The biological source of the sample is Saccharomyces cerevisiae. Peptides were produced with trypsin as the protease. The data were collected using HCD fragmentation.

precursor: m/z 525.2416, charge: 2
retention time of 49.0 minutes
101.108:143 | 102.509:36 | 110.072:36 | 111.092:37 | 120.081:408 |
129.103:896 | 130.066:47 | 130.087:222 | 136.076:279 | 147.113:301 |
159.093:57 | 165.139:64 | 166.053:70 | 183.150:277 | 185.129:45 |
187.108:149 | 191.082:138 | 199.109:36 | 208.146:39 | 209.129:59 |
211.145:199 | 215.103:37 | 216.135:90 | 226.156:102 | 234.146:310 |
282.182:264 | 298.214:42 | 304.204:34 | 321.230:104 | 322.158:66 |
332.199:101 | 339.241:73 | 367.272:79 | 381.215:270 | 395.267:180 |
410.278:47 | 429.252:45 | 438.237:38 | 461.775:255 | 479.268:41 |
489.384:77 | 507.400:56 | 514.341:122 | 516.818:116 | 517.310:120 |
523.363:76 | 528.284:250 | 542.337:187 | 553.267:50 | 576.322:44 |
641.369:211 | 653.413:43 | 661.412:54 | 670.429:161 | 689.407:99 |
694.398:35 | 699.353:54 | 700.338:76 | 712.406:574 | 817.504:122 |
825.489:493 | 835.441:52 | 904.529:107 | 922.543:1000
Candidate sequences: {"YWFN[Deamidated]GYAK": 0.85}
Formula: C53H64N10O13; Theoretical neutral mass: 1048.4654 Da; Mass error: +3.1 ppm; Backbone bonds with an ion: 5 of 7; Taxon: Saccharomyces cerevisiae; Neutral mass: 1048.469 Da; Residues the ladder does not order: Y1-W2, Y6-A7
Fragment annotation: 101.108 is immonium K; 120.081 is immonium F; 129.103 is y1-H2O; 130.087 is y1-NH3; 136.076 is immonium Y; 147.113 is y1; 159.093 is immonium W; 322.158 is a2; 381.215 is y3; 438.237 is y4; 553.267 is y5; 700.338 is y6